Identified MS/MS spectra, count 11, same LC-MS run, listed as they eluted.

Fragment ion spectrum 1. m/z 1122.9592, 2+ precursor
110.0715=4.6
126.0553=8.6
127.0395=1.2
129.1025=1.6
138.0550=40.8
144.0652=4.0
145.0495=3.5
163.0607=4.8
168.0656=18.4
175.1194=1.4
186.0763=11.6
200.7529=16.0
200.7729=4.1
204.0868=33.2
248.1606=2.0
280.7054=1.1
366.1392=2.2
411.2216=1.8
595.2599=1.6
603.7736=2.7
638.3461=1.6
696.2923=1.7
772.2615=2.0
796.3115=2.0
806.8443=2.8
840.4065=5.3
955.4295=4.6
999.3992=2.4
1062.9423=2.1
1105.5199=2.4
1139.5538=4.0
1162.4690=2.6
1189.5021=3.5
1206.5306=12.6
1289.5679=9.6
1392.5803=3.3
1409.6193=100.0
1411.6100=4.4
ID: HNDSDNIYTK plus an N-glycan near 1038 Da; its composition is open
ID confidence: high, 90%
Not ruled out: nothing close
Fragment annotation: 110.07 = immonium H, 129.10 = y1-H2O, 138.06 = oxonium HexNAc fragment, 144.07 = oxonium HexNAc fragment, 168.07 = oxonium HexNAc-2H2O, 186.08 = oxonium HexNAc-H2O, 204.09 = oxonium HexNAc, 248.16 = y2, 366.14 = oxonium HexHexNAc, 411.22 = y3, 603.77 = Y0^2+, 638.35 = y5, 796.31 = b7, 806.84 = Y2^2+, 840.41 = y7, 955.43 = y8, 1206.53 = Y0, 1409.62 = Y1

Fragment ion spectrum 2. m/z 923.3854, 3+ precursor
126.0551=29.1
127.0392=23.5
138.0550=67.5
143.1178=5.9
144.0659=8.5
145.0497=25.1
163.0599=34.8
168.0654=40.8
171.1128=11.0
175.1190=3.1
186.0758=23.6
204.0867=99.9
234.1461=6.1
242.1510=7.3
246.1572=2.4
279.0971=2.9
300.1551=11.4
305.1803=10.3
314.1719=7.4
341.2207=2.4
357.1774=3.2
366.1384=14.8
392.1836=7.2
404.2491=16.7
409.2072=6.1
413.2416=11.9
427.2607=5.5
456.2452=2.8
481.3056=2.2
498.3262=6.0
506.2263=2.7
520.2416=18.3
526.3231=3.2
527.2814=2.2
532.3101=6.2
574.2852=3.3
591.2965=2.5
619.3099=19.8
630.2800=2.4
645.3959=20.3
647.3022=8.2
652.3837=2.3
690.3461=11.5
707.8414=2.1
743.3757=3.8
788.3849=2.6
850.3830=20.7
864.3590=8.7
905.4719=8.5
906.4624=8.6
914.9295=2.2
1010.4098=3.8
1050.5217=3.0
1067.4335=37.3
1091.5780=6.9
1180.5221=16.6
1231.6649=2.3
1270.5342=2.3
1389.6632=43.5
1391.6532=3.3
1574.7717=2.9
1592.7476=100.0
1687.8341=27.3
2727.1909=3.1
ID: VAELLGC[Carbamidomethyl]PSN[Glycan:HexNAc2Hex6]DSK
ID confidence: high, 90%
Not ruled out: nothing close
Bond coverage: 6 of 12
Species: Apis mellifera
Residues the ladder does not order: V1-A2, G6-C7, P8-D11, S12-K13
Fragment annotation: 138.06 = oxonium HexNAc fragment, 143.12 = a2, 144.07 = oxonium HexNAc fragment, 168.07 = oxonium HexNAc-2H2O, 171.11 = b2, 186.08 = oxonium HexNAc-H2O, 204.09 = oxonium HexNAc, 234.15 = y2, 300.16 = b3, 314.17 = AEL internal, 366.14 = oxonium HexHexNAc, 413.24 = b4, 498.33 = a5, 526.32 = b5, 630.28 = y6-NH3, 647.30 = y6, 743.38 = b7, 864.36 = y8, 1389.66 = Y0, 1592.75 = Y1

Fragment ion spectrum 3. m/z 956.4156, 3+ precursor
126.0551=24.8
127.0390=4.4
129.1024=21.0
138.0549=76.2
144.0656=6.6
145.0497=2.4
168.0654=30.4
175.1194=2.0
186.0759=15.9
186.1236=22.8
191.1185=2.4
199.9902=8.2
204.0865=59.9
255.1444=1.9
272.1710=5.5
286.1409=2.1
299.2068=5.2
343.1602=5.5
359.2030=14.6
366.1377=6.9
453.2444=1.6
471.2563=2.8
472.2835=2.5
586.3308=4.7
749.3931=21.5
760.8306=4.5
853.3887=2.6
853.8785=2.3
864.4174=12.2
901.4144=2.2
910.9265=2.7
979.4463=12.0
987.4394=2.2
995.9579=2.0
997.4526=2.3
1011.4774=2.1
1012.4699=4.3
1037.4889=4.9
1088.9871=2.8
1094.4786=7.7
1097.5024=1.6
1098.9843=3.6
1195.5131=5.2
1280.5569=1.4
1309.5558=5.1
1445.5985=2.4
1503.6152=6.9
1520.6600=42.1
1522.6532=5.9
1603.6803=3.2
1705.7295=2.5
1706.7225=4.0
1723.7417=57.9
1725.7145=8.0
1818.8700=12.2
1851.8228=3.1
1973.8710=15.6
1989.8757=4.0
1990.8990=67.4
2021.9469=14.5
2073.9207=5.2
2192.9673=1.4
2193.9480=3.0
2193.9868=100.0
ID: GDIGKPNNTDDDYNISPR plus an N-glycan near 876 Da; its composition is open
ID confidence: high, 90%
Not ruled out: nothing close
Fragment annotation: 138.05 = oxonium HexNAc fragment, 144.07 = oxonium HexNAc fragment, 168.07 = oxonium HexNAc-2H2O, 175.12 = y1, 186.08 = oxonium HexNAc-H2O, 186.12 = GK internal, 204.09 = oxonium HexNAc, 255.14 = y2-NH3, 272.17 = y2, 286.14 = b3, 299.21 = IGK internal, 343.16 = b4, 359.20 = y3, 366.14 = oxonium HexHexNAc, 453.24 = b5-H2O, 471.26 = b5, 472.28 = y4, 586.33 = y5, 749.39 = y6, 760.83 = y13^2+, 853.39 = y15^2+, 864.42 = y7, 901.41 = y16-NH3^2+, 979.45 = y8, 995.96 = Y0^2+, 1012.47 = b10, 1094.48 = y9, 1097.50 = Y1^2+, 1195.51 = y10, 1309.56 = y11, 1503.62 = y13-NH3, 1520.66 = y13, 1818.87 = y16, 1990.90 = Y0, 2193.99 = Y1

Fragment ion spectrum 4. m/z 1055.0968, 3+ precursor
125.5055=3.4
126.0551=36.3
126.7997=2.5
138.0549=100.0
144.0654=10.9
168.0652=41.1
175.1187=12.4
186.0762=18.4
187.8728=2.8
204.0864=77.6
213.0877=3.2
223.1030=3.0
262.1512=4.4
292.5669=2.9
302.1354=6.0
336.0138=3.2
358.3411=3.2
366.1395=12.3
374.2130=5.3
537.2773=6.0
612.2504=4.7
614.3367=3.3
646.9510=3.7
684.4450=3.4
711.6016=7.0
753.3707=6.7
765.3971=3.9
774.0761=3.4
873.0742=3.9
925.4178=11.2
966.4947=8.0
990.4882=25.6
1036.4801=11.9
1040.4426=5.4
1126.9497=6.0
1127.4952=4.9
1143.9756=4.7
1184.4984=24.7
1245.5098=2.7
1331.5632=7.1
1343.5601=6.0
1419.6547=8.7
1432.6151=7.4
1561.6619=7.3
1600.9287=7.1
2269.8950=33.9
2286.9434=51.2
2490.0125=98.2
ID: VC[Carbamidomethyl]TNHNETFGSDC[Carbamidomethyl]EVYQAR with an N-glycan of about 876 Da, composition not settled
ID confidence: high, 90%
Not ruled out: nothing close
Fragment annotation: 138.05 = oxonium HexNAc fragment, 144.07 = oxonium HexNAc fragment, 168.07 = oxonium HexNAc-2H2O, 175.12 = y1, 186.08 = oxonium HexNAc-H2O, 204.09 = oxonium HexNAc, 366.14 = oxonium HexHexNAc, 374.21 = y3, 537.28 = y4, 612.25 = b5, 765.40 = y6, 925.42 = y7, 1040.44 = y8, 1143.98 = Y0^2+, 1184.50 = y10, 1245.51 = Y1^2+, 1331.56 = y11, 1432.62 = y12, 1561.66 = y13, 2286.94 = Y0, 2490.01 = Y1

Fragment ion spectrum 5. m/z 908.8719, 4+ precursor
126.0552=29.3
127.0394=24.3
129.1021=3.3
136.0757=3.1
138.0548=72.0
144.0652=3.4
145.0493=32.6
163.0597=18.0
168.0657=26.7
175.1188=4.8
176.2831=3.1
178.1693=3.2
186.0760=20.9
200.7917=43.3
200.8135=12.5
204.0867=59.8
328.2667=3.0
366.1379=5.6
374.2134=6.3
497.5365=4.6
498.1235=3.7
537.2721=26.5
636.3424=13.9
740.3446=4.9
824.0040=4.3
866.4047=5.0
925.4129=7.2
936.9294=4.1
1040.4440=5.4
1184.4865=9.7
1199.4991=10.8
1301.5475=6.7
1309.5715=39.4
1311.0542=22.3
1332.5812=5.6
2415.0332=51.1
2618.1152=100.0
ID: KVC[Carbamidomethyl]TNHN[Glycan:HexNAc2Hex5]ETFGSDC[Carbamidomethyl]EVYQAR as its M+1 isotope
ID confidence: high, 90%
Not ruled out: nothing close
Bond coverage: 8 of 19
Species: Apis mellifera
Residues the ladder does not order: K1-H6, N7-F10, G11-S12, C14-E15, Q18-A19
Fragment annotation: 136.08 = immonium Y, 138.05 = oxonium HexNAc fragment, 144.07 = oxonium HexNAc fragment, 168.07 = oxonium HexNAc-2H2O, 175.12 = y1, 186.08 = oxonium HexNAc-H2O, 204.09 = oxonium HexNAc, 366.14 = oxonium HexHexNAc, 374.21 = y3, 537.27 = y4, 636.34 = y5, 740.34 = b6, 925.41 = y7, 1040.44 = y8, 1184.49 = y10, 1309.57 = Y1^2+, 2415.03 = Y0, 2618.12 = Y1

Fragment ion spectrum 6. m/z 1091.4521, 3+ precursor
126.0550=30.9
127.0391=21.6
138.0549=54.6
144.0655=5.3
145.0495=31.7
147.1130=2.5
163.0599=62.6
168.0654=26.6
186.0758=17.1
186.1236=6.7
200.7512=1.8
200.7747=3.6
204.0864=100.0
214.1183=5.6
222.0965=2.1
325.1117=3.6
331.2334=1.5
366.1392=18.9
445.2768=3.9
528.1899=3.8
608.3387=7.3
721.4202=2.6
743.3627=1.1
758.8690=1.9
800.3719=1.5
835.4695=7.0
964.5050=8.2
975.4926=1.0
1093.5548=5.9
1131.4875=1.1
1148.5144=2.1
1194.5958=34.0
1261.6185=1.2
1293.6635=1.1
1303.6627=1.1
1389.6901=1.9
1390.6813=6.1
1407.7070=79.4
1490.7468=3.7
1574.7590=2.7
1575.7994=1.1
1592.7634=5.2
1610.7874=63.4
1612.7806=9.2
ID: N[Glycan:HexNAc2Hex9]VTEENLYNAIK
ID confidence: high, 90%
Not ruled out: nothing close
Bond coverage: 11 of 11
Species: Apis mellifera
Residues the ladder does not order: none
Fragment annotation: 138.05 = oxonium HexNAc fragment, 144.07 = oxonium HexNAc fragment, 147.11 = y1, 168.07 = oxonium HexNAc-2H2O, 186.08 = oxonium HexNAc-H2O, 186.12 = a2, 204.09 = oxonium HexNAc, 214.12 = b2, 331.23 = y3, 366.14 = oxonium HexHexNAc, 445.28 = y4, 528.19 = oxonium Hex2HexNAc, 608.34 = y5, 721.42 = y6, 800.37 = b7, 835.47 = y7, 964.51 = y8, 1093.55 = y9, 1131.49 = b10-NH3, 1148.51 = b10, 1194.60 = y10, 1261.62 = b11, 1293.66 = y11, 1407.71 = Y0, 1610.79 = Y1

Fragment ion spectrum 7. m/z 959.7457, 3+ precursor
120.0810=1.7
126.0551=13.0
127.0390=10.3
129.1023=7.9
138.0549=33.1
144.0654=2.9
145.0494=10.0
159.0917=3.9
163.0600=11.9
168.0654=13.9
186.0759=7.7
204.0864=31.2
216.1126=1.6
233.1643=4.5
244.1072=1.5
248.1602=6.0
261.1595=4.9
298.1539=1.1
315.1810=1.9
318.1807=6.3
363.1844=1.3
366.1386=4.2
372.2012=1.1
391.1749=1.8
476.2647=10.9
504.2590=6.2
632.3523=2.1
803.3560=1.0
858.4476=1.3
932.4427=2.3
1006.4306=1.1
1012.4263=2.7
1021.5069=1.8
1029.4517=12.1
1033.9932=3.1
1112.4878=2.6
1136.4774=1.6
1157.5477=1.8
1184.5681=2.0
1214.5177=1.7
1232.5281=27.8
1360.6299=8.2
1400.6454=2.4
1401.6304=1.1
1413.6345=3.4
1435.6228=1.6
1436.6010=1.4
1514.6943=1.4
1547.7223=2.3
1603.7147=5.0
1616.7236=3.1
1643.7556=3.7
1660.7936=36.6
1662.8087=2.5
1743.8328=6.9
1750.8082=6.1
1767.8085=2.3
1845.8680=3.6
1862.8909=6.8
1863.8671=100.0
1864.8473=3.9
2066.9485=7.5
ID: IFGWKPEYYN[Glycan:HexNAc2Hex5]DTK
ID confidence: high, 90%
Not ruled out: nothing close
Bond coverage: 11 of 12
Species: Apis mellifera
Residues the ladder does not order: P6-E7
Fragment annotation: 120.08 = immonium F, 129.10 = y1-H2O, 138.05 = oxonium HexNAc fragment, 144.07 = oxonium HexNAc fragment, 159.09 = immonium W, 168.07 = oxonium HexNAc-2H2O, 186.08 = oxonium HexNAc-H2O, 204.09 = oxonium HexNAc, 216.11 = GW-CO internal, 233.16 = a2, 244.11 = GW internal, 248.16 = y2, 261.16 = b2, 315.18 = WK internal, 318.18 = b3, 363.18 = y3, 366.14 = oxonium HexHexNAc, 372.20 = GWK internal, 391.17 = FGW internal, 476.26 = a4, 504.26 = b4, 632.35 = b5, 803.36 = y6, 858.45 = b7, 932.44 = Y1^2+, 1012.43 = y8-NH3, 1021.51 = b8, 1029.45 = y8, 1033.99 = Y2^2+, 1157.55 = y9, 1184.57 = b9, 1400.65 = y11, 1413.63 = b11, 1514.69 = b12, 1547.72 = y12, 1660.79 = Y0, 1863.87 = Y1, 2066.95 = Y2

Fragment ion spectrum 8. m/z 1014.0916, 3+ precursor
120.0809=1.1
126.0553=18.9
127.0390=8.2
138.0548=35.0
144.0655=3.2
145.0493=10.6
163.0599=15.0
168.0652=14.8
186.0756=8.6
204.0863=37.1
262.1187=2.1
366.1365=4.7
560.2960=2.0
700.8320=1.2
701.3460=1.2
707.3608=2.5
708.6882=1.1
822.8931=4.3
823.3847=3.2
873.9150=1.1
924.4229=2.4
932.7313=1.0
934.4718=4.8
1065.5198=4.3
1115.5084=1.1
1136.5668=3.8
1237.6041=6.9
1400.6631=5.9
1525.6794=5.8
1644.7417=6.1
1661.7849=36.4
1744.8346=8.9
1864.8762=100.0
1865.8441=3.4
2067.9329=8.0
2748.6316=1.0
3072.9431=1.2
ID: FN[Glycan:HexNAc2Hex6]YTAMNLFC[Carbamidomethyl]RPK
ID confidence: high, 90%
Not ruled out: nothing close
Bond coverage: 6 of 12
Species: Apis mellifera
Residues the ladder does not order: F1-N2, M6-L8, C10-K13
Fragment annotation: 120.08 = immonium F, 138.05 = oxonium HexNAc fragment, 144.07 = oxonium HexNAc fragment, 168.07 = oxonium HexNAc-2H2O, 186.08 = oxonium HexNAc-H2O, 204.09 = oxonium HexNAc, 262.12 = b2, 366.14 = oxonium HexHexNAc, 560.30 = y4, 700.83 = y11^2+, 707.36 = y5, 1065.52 = y8, 1115.51 = Y3^2+, 1136.57 = y9, 1237.60 = y10, 1400.66 = y11, 1661.78 = Y0, 1864.88 = Y1, 2067.93 = Y2

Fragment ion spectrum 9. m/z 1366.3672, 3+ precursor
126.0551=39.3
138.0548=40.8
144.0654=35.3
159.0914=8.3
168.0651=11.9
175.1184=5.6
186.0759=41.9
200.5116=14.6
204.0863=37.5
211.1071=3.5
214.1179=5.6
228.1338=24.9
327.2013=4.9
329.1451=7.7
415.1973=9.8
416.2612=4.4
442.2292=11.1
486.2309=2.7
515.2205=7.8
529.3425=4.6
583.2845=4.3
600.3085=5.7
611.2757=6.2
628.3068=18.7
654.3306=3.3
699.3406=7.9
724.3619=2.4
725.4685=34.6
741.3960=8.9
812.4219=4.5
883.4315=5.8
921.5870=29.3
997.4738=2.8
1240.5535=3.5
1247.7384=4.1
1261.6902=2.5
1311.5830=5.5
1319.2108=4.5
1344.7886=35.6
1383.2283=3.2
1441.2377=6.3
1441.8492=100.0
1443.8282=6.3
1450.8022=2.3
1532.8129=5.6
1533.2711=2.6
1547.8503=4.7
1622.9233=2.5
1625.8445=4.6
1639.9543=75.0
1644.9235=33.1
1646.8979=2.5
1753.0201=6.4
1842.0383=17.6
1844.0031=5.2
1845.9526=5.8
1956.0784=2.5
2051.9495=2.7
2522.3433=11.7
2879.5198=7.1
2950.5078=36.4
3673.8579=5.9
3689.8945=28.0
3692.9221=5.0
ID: INVDWLANENGATFQGAHLPTPPPTQPVPVLIQR plus O-linked sugar of composition HexNAc2 (+406.159 Da), site not determined
ID confidence: high, 90%
Not ruled out: nothing close
Fragment annotation: 138.05 = oxonium HexNAc fragment, 144.07 = oxonium HexNAc fragment, 159.09 = immonium W, 168.07 = oxonium HexNAc-2H2O, 175.12 = y1, 186.08 = oxonium HexNAc-H2O, 204.09 = oxonium HexNAc, 211.11 = b2-NH3, 214.12 = NV internal, 228.13 = b2, 327.20 = b3, 329.15 = NVD internal, 415.20 = DWL internal, 416.26 = y3, 442.23 = b4, 486.23 = DWLA internal, 515.22 = NVDW internal, 529.34 = y4, 600.31 = a5, 611.28 = b5-NH3, 628.31 = b5, 724.36 = b6-NH3, 725.47 = y6, 741.40 = b6, 812.42 = b7, 921.59 = y8, 1247.74 = y11, 1261.69 = y24^2+, 1344.79 = y12, 1383.23 = y26^2+, 1441.85 = y13, 1622.92 = y15-NH3, 1639.95 = y15, 1753.02 = y16, 1845.95 = Y0^2+, 2522.34 = y24, 2879.52 = y27, 2950.51 = y28

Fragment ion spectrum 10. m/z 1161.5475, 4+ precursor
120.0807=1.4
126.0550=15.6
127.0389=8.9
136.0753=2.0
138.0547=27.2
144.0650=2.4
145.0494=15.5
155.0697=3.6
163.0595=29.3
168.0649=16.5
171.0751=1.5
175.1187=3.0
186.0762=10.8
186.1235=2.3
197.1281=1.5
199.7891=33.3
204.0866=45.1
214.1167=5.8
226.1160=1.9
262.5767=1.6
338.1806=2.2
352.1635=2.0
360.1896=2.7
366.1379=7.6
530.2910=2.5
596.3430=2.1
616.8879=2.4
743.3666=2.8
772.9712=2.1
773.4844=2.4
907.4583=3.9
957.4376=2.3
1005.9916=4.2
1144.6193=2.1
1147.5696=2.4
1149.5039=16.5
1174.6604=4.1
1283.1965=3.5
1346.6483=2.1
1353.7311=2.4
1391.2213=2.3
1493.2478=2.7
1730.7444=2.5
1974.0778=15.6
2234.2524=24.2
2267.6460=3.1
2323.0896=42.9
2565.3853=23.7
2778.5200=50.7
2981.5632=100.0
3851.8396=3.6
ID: N[Glycan:HexNAc2Hex9]VSMIFINEADVLTPGRPILPNIVR
ID confidence: high, 90%
Not ruled out: nothing close
Bond coverage: 5 of 24
Species: Apis mellifera
Residues the ladder does not order: N1-V2, S3-I5, F6-I7, N8-D11, V12-V24
Fragment annotation: 120.08 = immonium F, 138.05 = oxonium HexNAc fragment, 144.07 = oxonium HexNAc fragment, 168.06 = oxonium HexNAc-2H2O, 175.12 = y1, 186.08 = oxonium HexNAc-H2O, 186.12 = a2, 204.09 = oxonium HexNAc, 214.12 = b2, 366.14 = oxonium HexHexNAc, 772.97 = y14^2+, 1283.20 = y23^2+, 1974.08 = y18, 2234.25 = y20, 2565.39 = y23, 2778.52 = Y0, 2981.56 = Y1

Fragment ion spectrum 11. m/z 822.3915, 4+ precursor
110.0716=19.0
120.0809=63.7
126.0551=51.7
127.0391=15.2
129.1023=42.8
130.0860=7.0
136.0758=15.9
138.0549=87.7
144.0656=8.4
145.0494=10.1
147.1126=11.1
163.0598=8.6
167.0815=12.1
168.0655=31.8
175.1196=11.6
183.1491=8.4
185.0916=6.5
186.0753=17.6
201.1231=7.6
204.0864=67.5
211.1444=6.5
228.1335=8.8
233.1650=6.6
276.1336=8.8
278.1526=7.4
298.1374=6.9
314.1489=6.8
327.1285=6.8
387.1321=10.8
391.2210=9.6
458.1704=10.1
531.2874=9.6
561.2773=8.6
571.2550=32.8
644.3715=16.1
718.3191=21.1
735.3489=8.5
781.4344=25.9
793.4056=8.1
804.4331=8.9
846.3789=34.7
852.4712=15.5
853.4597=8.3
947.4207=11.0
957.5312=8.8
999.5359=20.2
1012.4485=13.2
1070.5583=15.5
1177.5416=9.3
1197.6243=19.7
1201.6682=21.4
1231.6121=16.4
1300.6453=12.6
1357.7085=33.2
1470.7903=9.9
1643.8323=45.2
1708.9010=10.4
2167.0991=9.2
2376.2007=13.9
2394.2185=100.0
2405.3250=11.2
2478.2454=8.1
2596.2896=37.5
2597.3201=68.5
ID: LNAC[Carbamidomethyl]NLTHISSIAFAHLENLR and an N-glycan of composition HexNAc2Hex3 (+892.317 Da), position not fixed by the fragments
ID confidence: high, 90%
Not ruled out: nothing close
Fragment annotation: 110.07 = immonium H, 120.08 = immonium F, 138.05 = oxonium HexNAc fragment, 144.07 = oxonium HexNAc fragment, 168.07 = oxonium HexNAc-2H2O, 175.12 = y1, 186.08 = oxonium HexNAc-H2O, 201.12 = IS internal, 204.09 = oxonium HexNAc, 228.13 = b2, 391.22 = y6^2+, 531.29 = y4, 644.37 = y5, 781.43 = y6, 804.43 = y14^2+, 852.47 = y7, 999.54 = y8, 1070.56 = y9, 1197.62 = Y0^2+, 1357.71 = y12, 1470.79 = y13, 1708.90 = y15, 2167.10 = y19, 2394.22 = Y0, 2597.32 = Y1

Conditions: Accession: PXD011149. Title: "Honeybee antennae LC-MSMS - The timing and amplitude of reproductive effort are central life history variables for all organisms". Sample species: Apis mellifera. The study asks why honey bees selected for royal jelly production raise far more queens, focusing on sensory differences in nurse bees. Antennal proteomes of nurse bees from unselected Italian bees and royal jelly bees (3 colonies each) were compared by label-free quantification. The proteins had been digested by trypsin. Mass spectrometer: Q Exactive.